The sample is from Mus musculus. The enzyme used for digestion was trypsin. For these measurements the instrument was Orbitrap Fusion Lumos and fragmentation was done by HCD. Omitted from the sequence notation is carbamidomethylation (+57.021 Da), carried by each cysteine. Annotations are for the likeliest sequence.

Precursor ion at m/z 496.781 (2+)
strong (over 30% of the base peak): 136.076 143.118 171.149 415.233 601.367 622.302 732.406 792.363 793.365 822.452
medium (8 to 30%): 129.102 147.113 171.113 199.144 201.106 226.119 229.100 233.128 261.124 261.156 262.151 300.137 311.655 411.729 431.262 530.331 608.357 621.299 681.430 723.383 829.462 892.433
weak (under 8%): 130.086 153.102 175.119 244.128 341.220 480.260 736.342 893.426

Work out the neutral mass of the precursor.
By the relation M = (m/z − 1.00728) × 2, M is 991.547 Da.

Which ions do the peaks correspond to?
147.11 y1 +K, 480.26 y3 +WF, 608.36 y4 +K, 723.38 y5 +D, 822.45 y6 +V, 411.73 y6^2+, 171.11 b2 +AV, 129.10 y1-H2O, 130.09 y1-NH3, 153.10 b2-H2O, 143.12 a2

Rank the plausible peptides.
AVVDKWFK
Assignment confidence: very strong
Probable co-eluting peptide: YPMAVGLNK [z=2] - 261.12 b2, 261.16 y2, 431.26 y4, 530.33 y5, 601.37 y6, 732.41 y7, 829.46 y8